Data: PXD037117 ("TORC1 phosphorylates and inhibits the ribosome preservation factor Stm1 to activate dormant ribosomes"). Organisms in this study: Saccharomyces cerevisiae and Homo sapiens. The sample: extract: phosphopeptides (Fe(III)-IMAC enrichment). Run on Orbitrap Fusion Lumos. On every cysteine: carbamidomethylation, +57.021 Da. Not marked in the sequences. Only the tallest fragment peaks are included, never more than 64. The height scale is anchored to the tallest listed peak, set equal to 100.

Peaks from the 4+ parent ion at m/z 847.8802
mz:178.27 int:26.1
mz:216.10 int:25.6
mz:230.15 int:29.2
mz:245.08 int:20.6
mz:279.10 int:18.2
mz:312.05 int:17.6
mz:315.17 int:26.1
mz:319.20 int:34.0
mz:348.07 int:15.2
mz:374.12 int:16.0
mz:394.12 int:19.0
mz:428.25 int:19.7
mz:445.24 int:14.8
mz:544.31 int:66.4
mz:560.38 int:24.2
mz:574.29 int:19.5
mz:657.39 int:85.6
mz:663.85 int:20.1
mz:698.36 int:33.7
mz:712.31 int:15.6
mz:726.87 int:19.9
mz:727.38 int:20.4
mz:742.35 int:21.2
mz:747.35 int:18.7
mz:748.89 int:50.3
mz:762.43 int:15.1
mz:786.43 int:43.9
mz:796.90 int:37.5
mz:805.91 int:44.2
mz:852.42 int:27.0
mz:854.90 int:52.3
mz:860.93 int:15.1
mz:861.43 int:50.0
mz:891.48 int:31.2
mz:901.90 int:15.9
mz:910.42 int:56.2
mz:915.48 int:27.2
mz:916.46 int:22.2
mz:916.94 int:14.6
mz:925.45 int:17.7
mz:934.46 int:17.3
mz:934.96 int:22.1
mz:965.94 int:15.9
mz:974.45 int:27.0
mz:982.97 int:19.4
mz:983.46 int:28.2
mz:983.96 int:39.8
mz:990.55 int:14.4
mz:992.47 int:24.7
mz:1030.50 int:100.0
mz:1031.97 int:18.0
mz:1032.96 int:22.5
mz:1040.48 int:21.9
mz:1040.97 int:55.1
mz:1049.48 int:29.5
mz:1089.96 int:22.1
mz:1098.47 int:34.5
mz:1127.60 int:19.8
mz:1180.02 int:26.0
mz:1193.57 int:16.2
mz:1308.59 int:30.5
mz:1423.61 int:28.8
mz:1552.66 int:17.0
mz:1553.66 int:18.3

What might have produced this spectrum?
TKSQVIEEDYDDEQNTS[+79.9663]AQHVESDKITAK
Confidence in the match: 95%
Other contenders: none close

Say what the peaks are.
  216.10 internal SQ
  230.15 b2
  245.08 internal ED
  279.10 internal DY
  315.17 internal SQV
  319.20 y3
  374.12 internal EED
  394.12 internal DYD
  428.25 internal SQVI
  445.24 b4
  544.31 b5
  560.38 y5
  657.39 b6
  663.85 y12^2
  698.36 y13-H3PO4^2
  712.31 b12^2
  747.35 y13^2
  748.89 y14-H3PO4^2
  762.43 y7
  786.43 b7
  805.91 y15-H3PO4^2
  854.90 y15^2
  891.48 y8
  910.42 y16-NH3^2
  915.48 b8
  916.46 b8 iso1
  934.46 y17-H3PO4^2
  934.96 y17-H3PO4^2 iso1
  974.45 y17-H2O^2
  990.55 y9
  1030.50 b9
  1049.48 y19-H3PO4^2
  1089.96 y19-NH3^2
  1098.47 y19^2
  1127.60 y10
  1193.57 b10
  1308.59 b11
  1423.61 b12
  1552.66 b13
  1553.66 b13 iso1

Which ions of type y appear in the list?
y3, y5, y7, y8, y9, y10, y12, y13, y15 and y19.

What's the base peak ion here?
Ion: b9. m/z: 1030.50. Corresponds to the first 9 residues (TKSQVIEED), charge 1+.